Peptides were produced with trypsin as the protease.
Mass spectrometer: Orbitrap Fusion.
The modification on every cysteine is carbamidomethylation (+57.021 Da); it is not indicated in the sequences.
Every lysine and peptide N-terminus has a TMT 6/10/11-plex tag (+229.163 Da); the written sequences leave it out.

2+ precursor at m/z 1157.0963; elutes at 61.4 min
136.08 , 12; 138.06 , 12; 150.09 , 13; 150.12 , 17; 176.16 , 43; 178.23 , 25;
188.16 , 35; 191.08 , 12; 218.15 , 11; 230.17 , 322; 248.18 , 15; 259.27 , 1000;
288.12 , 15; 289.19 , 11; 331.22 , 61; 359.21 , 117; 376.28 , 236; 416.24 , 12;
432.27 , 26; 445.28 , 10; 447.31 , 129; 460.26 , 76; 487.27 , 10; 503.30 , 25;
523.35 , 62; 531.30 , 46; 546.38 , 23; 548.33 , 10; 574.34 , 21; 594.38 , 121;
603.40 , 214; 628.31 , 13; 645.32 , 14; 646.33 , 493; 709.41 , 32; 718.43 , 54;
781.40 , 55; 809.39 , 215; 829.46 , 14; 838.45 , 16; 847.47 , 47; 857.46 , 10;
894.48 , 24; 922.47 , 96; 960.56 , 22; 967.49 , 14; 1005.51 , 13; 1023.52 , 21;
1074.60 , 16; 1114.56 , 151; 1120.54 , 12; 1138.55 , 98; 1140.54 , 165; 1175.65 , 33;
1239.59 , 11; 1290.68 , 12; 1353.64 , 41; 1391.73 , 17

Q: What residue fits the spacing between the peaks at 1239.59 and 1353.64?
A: Gap: 114.05 | Match: asparagine (N) | Residue mass: 114.04

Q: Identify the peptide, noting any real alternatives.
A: ETADYITDTNIEDGVAK
Estimated confidence: 99%

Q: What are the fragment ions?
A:
376.28  y(1)
447.31  y(2)
546.38  y(3)
603.40  y(4)
718.43  y(5)
847.47  y(6)
960.56  y(7)
1074.60  y(8)
1175.65  y(9)
1290.68  y(10)
1391.73  y(11)
359.21  b(1)
460.26  b(2)
531.30  b(3)
646.33  b(4)
809.39  b(5)
922.47  b(6)
1023.52  b(7)
1138.55  b(8)
1239.59  b(9)
1353.64  b(10)
829.46  y(6)-H2O
628.31  b(4)-H2O
1005.51  b(7)-H2O
1120.54  b(8)-H2O
331.22  a(1)
432.27  a(2)
503.30  a(3)
781.40  a(5)
894.48  a(6)
288.12  int(TAD)
136.08  Imm-Y
230.17  tag ion

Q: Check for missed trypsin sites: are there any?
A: None present.

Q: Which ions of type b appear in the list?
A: b1, b2, b3, b4, b5, b6, b7, b8, b9 and b10.

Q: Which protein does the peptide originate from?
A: 5-amino-6-(5-phospho-D-ribitylamino)uracil phosphatase YcsE (ycsE, P42962), residues 226 to 242.

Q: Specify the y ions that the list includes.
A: y1, y2, y3, y4, y5, y6, y7, y8, y9, y10 and y11.